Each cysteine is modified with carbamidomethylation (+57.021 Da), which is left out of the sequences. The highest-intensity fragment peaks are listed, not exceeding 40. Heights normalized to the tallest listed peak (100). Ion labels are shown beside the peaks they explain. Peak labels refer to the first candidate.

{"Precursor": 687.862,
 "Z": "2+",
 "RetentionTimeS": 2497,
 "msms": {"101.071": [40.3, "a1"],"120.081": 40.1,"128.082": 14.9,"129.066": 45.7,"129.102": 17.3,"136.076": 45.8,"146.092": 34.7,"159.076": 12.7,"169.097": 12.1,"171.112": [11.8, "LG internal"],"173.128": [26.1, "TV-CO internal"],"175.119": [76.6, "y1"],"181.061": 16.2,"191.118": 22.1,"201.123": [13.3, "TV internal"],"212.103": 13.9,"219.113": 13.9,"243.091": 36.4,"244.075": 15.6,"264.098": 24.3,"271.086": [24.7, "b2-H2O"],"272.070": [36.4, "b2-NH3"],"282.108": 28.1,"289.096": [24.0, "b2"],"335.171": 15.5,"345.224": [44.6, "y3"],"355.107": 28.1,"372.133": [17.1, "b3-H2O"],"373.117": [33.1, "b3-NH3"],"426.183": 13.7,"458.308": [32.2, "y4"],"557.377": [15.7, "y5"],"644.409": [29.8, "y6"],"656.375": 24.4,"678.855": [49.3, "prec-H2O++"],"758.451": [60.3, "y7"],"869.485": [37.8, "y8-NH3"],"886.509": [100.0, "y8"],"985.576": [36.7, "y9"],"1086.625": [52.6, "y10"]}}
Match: QCTVQNSVLGIR
Match confidence: almost certain, 99%
Formula: C56H99N19O19S
Share of listed intensity explained: 62%
Bonds covered: 9 of 11
Protein match: Glucose-1-phosphate adenylyltransferase (glgC, Q31QN4)

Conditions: Species sampled: Synechococcus elongatus PCC 7942 = FACHB-805. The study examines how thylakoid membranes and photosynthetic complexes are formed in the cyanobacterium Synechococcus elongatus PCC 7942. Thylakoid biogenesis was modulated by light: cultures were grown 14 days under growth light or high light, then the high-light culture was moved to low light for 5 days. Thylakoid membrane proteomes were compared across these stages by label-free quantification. Sample conditions: strain: PCC 7942; material: isolated thylakoid membranes; genotype: wild type; medium: BG11; treatment: growth light (40 µmol photons m-2 s-1); time: 14 days. Digestion protease: trypsin. The data come from Q Exactive.